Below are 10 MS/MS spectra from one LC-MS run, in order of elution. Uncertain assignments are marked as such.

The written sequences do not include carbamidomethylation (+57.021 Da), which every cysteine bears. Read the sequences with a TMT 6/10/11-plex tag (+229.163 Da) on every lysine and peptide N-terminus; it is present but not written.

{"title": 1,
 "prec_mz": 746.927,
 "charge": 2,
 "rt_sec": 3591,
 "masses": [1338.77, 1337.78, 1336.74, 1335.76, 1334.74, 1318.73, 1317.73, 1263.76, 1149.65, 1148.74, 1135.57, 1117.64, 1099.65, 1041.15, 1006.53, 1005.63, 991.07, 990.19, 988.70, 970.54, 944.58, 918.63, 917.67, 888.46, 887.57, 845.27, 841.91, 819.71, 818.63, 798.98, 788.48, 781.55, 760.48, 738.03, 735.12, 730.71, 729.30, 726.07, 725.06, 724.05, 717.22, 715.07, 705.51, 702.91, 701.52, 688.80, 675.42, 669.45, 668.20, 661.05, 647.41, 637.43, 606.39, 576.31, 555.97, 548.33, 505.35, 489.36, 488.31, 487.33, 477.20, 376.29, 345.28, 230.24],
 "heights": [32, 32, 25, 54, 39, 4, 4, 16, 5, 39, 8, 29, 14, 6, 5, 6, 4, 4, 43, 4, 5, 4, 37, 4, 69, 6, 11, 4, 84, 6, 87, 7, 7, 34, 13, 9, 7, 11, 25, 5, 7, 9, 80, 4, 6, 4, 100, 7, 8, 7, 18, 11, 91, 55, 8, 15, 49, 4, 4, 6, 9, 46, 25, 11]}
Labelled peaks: y1 at 376.29 | y3 at 606.39 | y4 at 705.51 | y5 at 818.63 | y6 at 917.67 | y7 at 988.70 | y8 at 1148.74 | b1 at 345.28 | b3 at 576.31 | b4 at 675.42 | b5 at 788.48 | b6 at 887.57 | b8 at 1117.64 | b2-18 at 487.33 | b8-18 at 1099.65 | a2 at 477.20 | a3 at 548.33 | a4 at 647.41 | a5 at 760.48 | y2 or b2 at 505.35 | precursor-18^2 at 738.03 | y5+i at 819.71 | b6+i at 888.46 | y6+i at 918.63 | y8+i at 1149.65
Ranked matches:
1. DCAVIVTQ(deam)K (0.99)
PTMs: deamidation on Q8
Molecular formula: C59[13C]8H115N13[15N]2O20S
Share of listed intensity explained: 69%
Residues whose order the peaks leave open: T7-Q8

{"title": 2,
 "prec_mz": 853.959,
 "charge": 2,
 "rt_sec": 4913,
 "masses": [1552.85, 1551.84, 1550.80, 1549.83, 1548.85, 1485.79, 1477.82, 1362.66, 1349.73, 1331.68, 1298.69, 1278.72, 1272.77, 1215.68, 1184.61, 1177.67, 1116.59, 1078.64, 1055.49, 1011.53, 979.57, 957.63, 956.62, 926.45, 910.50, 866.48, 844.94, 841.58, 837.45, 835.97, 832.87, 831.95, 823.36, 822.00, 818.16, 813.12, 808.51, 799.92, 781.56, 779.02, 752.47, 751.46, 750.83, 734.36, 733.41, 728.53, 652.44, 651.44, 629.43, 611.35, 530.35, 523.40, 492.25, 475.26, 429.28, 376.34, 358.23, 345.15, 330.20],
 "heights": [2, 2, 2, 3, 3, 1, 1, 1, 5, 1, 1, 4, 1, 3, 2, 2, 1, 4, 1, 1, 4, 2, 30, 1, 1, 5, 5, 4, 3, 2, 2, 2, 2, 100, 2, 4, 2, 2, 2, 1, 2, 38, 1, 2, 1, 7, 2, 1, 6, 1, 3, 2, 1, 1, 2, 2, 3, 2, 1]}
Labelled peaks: y6 at 751.46 | y7 at 866.48 | y8 at 979.57 | y9 at 1078.64 | y10 at 1177.67 | y11 at 1278.72 | y12 at 1349.73 | b1 at 358.23 | b3 at 530.35 | b4 at 629.43 | b5 at 728.53 | b6 at 841.58 | b7 at 956.62 | b9 at 1215.68 | b10 at 1272.77 | precursor-18^2 at 844.94 | y6+i at 752.47 | b7+i at 957.63
Ranked matches:
1. QATVVLN(deam)CVGPYR (0.99)
PTMs: deamidation on N7
Molecular formula: C72[13C]4H124N19[15N]O22S
Share of listed intensity explained: 43%
Residues whose order the peaks leave open: C8-V9, P11-R13

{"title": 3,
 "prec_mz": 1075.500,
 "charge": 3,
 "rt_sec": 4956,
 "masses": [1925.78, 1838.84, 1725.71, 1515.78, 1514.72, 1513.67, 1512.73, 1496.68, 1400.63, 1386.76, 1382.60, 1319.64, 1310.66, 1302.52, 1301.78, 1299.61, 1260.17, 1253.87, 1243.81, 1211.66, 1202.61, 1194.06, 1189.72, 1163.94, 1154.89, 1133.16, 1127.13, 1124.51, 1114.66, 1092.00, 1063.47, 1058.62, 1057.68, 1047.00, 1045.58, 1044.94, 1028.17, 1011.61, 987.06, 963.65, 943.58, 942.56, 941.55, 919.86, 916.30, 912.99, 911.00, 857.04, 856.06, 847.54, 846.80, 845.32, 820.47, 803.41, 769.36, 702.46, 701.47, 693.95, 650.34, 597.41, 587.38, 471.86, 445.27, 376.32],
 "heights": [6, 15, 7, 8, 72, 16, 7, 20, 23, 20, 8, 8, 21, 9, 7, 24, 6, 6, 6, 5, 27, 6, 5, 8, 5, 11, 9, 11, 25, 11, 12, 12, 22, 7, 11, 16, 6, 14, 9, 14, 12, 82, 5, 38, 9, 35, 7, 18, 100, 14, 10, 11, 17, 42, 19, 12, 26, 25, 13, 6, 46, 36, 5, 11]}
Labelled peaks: y1 at 376.32 | y4 at 701.47 | y7 at 942.56 | y7^2 at 471.86 | y8 at 1057.68 | y9 at 1114.66 | y12 at 1386.76 | y12^2 at 693.95 | y15^2 at 856.06 | y16^2 at 912.99 | y18^2 at 1044.94 | y20^2 at 1211.66 | b5 at 803.41 | b9 at 1400.63 | b10 at 1514.72 | b12 at 1725.71 | b13 at 1838.84 | b13^2 at 919.86 | b14 at 1925.78 | y20-18^2 at 1202.61 | b9-18 at 1382.60 | b10-18 at 1496.68 | b13-18^2 at 911.00 | b16-18^2 at 1047.00 | b18-18^2 at 1133.16 | y3 or b3 at 587.38 | y11^2 or b8^2 at 650.34 | y17^2 or b14^2 at 963.65 | b8 or y11 at 1299.61 | b22-18^2 or y22-18^2 at 1310.66 | y22^2 or b22^2 at 1319.64 | y7+i at 943.58 | y8+i at 1058.62 | b10+i at 1515.78
Ranked matches:
1. NDQDTW(diox)DYTNPNLSGQGDPGSNPNK (0.85)
2. none of these (0.15)
PTMs: dioxidation on W6
Molecular formula: C129[13C]8H204N36[15N]2O52
Share of listed intensity explained: 74%
Residues whose order the peaks leave open: N1-T5, W6-D7, Y8-T9, P11-N12, G15-Q16, P19-S21, N22-N24

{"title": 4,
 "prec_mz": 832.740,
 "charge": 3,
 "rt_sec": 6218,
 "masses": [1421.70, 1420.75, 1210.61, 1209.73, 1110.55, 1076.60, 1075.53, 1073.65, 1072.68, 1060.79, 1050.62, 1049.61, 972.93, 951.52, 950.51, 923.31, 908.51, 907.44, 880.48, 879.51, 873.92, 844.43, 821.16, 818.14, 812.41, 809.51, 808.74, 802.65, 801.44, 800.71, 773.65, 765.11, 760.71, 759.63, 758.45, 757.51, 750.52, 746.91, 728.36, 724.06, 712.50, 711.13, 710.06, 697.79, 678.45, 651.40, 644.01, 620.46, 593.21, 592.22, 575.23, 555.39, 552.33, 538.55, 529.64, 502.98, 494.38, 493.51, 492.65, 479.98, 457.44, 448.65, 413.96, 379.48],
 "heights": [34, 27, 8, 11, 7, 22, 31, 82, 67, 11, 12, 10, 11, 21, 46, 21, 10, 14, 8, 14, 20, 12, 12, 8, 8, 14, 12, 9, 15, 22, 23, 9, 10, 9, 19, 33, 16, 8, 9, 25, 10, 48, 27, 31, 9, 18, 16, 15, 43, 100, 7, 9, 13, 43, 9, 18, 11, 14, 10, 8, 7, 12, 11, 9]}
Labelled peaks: y4 at 552.33 | y5 at 651.40 | y6 at 750.52 | y7 at 879.51 | y8 at 950.51 | y9 at 1049.61 | y10 at 1209.73 | y12 at 1420.75 | y12^2 at 711.13 | b3 at 620.46 | b4 at 757.51 | b4^2 at 379.48 | b5 at 844.43 | b6^2 at 502.98 | b7 at 1075.53 | b7^2 at 538.55 | b9^2 at 644.01 | b10^2 at 724.06 | b11^2 at 773.65 | b14^2 at 923.31 | b4+i at 758.45 | y7+i at 880.48 | y8+i at 951.52 | b7+i at 1076.60 | y10+i at 1210.61
Ranked matches:
1. YINHSCAPNCVAEVVTFER at M+1 (0.70)
2. YINHSCAPN(deam)CVAEVVTFER (0.30)

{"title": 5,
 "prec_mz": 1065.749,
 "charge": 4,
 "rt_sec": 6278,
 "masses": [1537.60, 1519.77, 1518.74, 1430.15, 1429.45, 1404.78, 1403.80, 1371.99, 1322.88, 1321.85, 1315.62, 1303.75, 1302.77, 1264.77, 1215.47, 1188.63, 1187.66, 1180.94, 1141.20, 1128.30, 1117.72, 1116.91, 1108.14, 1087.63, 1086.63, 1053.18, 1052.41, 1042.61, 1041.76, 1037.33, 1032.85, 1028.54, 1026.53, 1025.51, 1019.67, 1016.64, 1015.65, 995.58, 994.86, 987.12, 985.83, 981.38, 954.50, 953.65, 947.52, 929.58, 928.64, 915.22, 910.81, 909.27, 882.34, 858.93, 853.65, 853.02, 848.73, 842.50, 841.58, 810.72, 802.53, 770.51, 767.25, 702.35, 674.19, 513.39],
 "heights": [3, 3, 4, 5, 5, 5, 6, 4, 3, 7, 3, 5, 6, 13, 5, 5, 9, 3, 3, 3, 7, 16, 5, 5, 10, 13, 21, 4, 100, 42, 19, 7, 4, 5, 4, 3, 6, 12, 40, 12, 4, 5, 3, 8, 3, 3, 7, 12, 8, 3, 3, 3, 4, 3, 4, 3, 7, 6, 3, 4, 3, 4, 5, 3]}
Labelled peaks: y14^2 at 802.53 | y18^2 at 994.86 | y19^2 at 1052.41 | y20^2 at 1116.91 | y21^2 at 1180.94 | y24^3 at 915.22 | y25^2 at 1429.45 | y26^3 at 987.12 | b3 at 513.39 | b5 at 770.51 | b7 at 928.64 | b8 at 1015.65 | b9 at 1086.63 | b10 at 1187.66 | b11 at 1302.77 | b12 at 1403.80 | b13 at 1518.74 | b7+i at 929.58 | b8+i at 1016.64 | b9+i at 1087.63 | b10+i at 1188.63 | b11+i at 1303.75 | b12+i at 1404.78 | b13+i at 1519.77
Ranked matches:
1. SPVQEASSATDTDTNS(ph)QEDPADTASVSSLSLSTGHTK (0.65)
2. SPVQEASSATDTDT(ph)NSQEDPADTASVSSLSLSTGHTK (0.20)
3. none of these (0.15)

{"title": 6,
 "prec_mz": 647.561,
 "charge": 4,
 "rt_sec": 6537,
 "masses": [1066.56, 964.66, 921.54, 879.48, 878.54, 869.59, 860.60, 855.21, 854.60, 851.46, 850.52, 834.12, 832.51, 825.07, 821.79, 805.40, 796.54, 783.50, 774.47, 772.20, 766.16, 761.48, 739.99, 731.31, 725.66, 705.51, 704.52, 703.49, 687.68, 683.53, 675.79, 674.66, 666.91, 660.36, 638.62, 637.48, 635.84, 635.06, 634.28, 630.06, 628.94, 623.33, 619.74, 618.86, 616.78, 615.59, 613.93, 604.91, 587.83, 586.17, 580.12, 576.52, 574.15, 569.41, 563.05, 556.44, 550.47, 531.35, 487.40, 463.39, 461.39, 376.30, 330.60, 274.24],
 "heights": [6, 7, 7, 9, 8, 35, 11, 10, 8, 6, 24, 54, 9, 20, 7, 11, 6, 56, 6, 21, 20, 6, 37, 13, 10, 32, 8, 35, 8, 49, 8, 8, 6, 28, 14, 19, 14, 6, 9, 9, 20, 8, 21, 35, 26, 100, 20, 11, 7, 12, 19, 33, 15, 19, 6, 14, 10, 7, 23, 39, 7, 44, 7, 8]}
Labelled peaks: y2 at 274.24 | y5 at 660.36 | y6 at 731.31 | y7 at 832.51 | y9 at 1066.56 | y12^2 at 725.66 | y14^2 at 834.12 | y14^3 at 556.44 | y15^2 at 869.59 | y19^3 at 705.51 | b3 at 531.35 | b5 at 703.49 | b6 at 850.52 | b7 at 921.54 | b12^2 at 761.48 | b14^2 at 878.54 | b14^3 at 586.17 | b16^2 at 964.66 | b19^3 at 772.20 | y11-18^2 at 666.91 | y13-18^2 at 796.54 | y14-18^2 at 825.07 | y15-18^2 at 860.60 | y15^3 or b14-18^3 at 580.12 | y13^2 or b20^3 at 805.40 | b5+i at 704.52 | b6+i at 851.46
Ranked matches:
1. IMGN(deam)GFAGCVHFPHTAPCEVR (0.95)
PTMs: deamidation on N4
Molecular formula: C110[13C]4H172N31[15N]O31S3
Share of listed intensity explained: 36%
Residues whose order the peaks leave open: I1-M2, N4-G5, G8-C9, V10-F12, P13-H14, P17-E19, V20-R21

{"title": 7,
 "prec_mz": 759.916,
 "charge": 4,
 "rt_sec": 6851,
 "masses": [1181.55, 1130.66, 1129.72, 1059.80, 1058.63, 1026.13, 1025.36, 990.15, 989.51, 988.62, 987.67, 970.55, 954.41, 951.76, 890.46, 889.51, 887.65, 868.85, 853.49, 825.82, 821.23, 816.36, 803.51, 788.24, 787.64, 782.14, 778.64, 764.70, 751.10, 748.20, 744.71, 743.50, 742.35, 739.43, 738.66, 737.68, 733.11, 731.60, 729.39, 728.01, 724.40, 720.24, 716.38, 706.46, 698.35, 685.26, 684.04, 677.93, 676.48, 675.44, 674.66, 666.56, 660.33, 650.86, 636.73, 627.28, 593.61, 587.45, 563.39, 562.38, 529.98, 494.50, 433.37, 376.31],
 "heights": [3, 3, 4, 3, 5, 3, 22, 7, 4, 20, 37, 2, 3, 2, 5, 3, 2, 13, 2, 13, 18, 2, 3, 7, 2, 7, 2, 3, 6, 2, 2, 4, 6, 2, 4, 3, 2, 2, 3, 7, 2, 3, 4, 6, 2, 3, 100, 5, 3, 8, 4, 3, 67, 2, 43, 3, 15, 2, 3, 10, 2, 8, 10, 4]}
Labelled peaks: y1 at 376.31 | y2 at 433.37 | y3 at 562.38 | y4 at 675.44 | y5 at 803.51 | y6 at 890.46 | y7 at 987.67 | y8 at 1058.63 | y9 at 1129.72 | b13^2 at 821.23 | b14^2 at 889.51 | b14^3 at 593.61 | b15^3 at 636.73 | b16^3 at 660.33 | b17^2 at 1025.36 | b17^3 at 684.04 | y7-17 at 970.55 | y3+i at 563.39 | y4+i at 676.48 | y7+i at 988.62 | y8+i at 1059.80 | y9+i at 1130.66
Ranked matches:
1. ERPQPVQAFSSALHEAAPSQLEGK at M+1 (0.98)
PTMs: only the fixed ones
Molecular formula: C128[13C]8H217N35[15N]2O41
Share of listed intensity explained: 70%
Residues whose order the peaks leave open: E1-L13

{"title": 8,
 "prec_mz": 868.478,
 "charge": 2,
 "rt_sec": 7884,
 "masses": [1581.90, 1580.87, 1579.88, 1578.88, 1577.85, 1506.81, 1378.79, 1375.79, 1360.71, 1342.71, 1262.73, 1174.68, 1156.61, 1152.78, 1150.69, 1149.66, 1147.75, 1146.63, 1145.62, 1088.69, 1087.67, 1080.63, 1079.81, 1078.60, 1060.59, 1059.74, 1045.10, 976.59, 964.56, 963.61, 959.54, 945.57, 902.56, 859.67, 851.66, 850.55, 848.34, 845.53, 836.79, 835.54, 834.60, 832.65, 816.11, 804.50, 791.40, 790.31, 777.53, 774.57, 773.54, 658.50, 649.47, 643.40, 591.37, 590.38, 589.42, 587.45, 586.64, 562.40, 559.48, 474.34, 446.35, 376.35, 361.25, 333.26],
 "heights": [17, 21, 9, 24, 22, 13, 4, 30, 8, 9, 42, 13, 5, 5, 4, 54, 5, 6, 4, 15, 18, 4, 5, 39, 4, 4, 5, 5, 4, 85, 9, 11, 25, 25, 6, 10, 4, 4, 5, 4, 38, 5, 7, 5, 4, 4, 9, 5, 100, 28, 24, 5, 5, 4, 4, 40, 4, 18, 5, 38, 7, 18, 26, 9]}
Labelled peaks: y1 at 376.35 | y2 at 562.40 | y3 at 649.47 | y4 at 777.53 | y5 at 834.60 | y6 at 963.61 | y7 at 1078.60 | y8 at 1149.66 | y9 at 1262.73 | y10 at 1375.79 | b1 at 361.25 | b2 at 474.34 | b3 at 587.45 | b4 at 658.50 | b5 at 773.54 | b6 at 902.56 | b7 at 959.54 | b8 at 1087.67 | b9 at 1174.68 | b10 at 1360.71 | y6-18 at 945.57 | b9-18 at 1156.61 | b10-18 at 1342.71 | a1 at 333.26 | a2 at 446.35 | a3 at 559.48 | a8 at 1059.74 | a9 at 1146.63 | precursor-18^2 at 859.67 | b5+i at 774.57 | y5+i at 835.54 | y6+i at 964.56 | b8+i at 1088.69 | y8+i at 1150.69
Ranked matches:
1. MLLADQ(deam)GQSWK (0.99)
PTMs: deamidation on Q6
Molecular formula: C72[13C]8H128N16[15N]2O22S
Share of listed intensity explained: 78%
Residues whose order the peaks leave open: none

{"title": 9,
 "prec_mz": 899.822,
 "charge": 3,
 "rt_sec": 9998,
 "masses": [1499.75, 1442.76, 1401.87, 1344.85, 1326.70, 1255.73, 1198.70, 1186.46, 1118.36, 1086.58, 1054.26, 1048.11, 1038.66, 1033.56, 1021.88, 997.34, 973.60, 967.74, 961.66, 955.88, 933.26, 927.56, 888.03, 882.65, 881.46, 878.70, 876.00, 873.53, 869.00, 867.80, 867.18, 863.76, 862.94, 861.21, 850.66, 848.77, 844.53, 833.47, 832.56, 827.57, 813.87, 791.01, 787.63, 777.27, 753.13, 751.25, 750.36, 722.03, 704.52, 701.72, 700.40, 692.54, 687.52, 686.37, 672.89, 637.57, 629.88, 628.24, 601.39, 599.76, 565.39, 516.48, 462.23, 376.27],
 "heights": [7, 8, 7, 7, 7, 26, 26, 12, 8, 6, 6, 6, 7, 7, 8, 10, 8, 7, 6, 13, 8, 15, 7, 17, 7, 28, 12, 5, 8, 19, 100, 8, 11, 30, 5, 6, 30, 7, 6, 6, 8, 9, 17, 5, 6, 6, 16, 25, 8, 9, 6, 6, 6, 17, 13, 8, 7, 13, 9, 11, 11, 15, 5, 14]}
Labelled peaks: y1 at 376.27 | y5 at 787.63 | y6 at 844.53 | y7 at 973.60 | y10 at 1198.70 | y10^2 at 599.76 | y11 at 1255.73 | y11^2 at 628.24 | y12 at 1326.70 | b5^2 at 565.39 | b6^2 at 629.88 | b7^2 at 686.37 | b8 at 1442.76 | b8^2 at 722.03 | b9 at 1499.75 | b12^2 at 862.94 | b13^2 at 927.56 | b16^2 at 1048.11 | y15-18^2 at 833.47 | b5-98^2 at 516.48 | b7-98^2 at 637.57 | b8-98 at 1344.85 | b8-98^2 at 672.89 | b9-98 at 1401.87 | b9-98^2 at 701.72 | b12-98^2 at 813.87 | b13-98^2 at 878.70 | a3 at 873.53 | b9^2 or b10-98^2 at 750.36 | b14^2 or b15-98^2 at 955.88 | precursor-98^3 at 867.18
Ranked matches:
1. KFS(ph)LDELAGPGAEGPSNLK (0.90)
PTMs: phosphorylation on S3
Molecular formula: C109[13C]12H197N25[15N]3O38P
Share of listed intensity explained: 64%
Residues whose order the peaks leave open: K1-D5, P10-A12, P15-S16, N17-L18

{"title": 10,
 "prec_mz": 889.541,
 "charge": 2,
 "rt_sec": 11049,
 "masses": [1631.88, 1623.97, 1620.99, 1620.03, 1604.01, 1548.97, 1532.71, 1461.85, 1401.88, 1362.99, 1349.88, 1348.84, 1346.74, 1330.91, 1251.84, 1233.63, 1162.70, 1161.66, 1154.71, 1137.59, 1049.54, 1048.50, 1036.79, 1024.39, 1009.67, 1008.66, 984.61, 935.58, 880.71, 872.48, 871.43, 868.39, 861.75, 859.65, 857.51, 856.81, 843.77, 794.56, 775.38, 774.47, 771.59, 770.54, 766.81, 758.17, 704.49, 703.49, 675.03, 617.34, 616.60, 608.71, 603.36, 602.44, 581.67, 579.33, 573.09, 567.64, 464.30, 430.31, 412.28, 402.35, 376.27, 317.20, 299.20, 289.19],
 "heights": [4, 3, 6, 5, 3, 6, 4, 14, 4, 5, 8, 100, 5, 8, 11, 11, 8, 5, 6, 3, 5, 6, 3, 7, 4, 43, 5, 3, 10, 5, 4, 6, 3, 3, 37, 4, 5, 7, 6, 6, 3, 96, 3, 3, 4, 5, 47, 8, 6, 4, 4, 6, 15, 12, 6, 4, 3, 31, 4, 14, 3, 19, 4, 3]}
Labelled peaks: y7 at 770.54 | y9 at 984.61 | y11 at 1154.71 | y12 at 1251.84 | y13 at 1348.84 | y13^2 at 675.03 | y14 at 1461.85 | b1 at 317.20 | b2 at 430.31 | b6 at 794.56 | b8 at 1008.66 | b12 at 1362.99 | b14 at 1604.01 | y13-18 at 1330.91 | b2-18 at 412.28 | b10-17 at 1161.66 | a1 at 289.19 | a2 at 402.35 | precursor-18^2 at 880.71 | y7+i at 771.59 | b8+i at 1009.67 | y13+i at 1349.88
Ranked matches:
1. SIPPGLVN(deam)GLALQLR (0.99)
PTMs: deamidation on N8
Molecular formula: C78[13C]4H141N20[15N]O22
Share of listed intensity explained: 64%
Residues whose order the peaks leave open: G5-L6, V7-N8, G9-L12, Q13-L14

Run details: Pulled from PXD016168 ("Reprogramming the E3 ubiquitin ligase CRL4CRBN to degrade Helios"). Species: Homo sapiens. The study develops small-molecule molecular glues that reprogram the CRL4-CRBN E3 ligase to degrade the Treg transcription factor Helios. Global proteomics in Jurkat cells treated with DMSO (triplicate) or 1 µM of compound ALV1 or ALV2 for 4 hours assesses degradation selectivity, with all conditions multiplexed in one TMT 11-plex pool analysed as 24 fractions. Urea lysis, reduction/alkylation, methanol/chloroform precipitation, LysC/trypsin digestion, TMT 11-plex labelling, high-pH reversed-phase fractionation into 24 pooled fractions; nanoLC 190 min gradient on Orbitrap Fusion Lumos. Sample details: run type: fraction series; strain: Jurkat; material: cells; health: T-cell acute lymphoblastic leukemia cell line; time: 4 hours; tmt channels: vehicle (DMSO) x3, ALV1 1 µM, ALV2 1 µM; fraction: 10. Protein cleavage by trypsin. Data were collected with CID fragmentation on Orbitrap Fusion Lumos. Fragment tolerance: 0.5 m/z.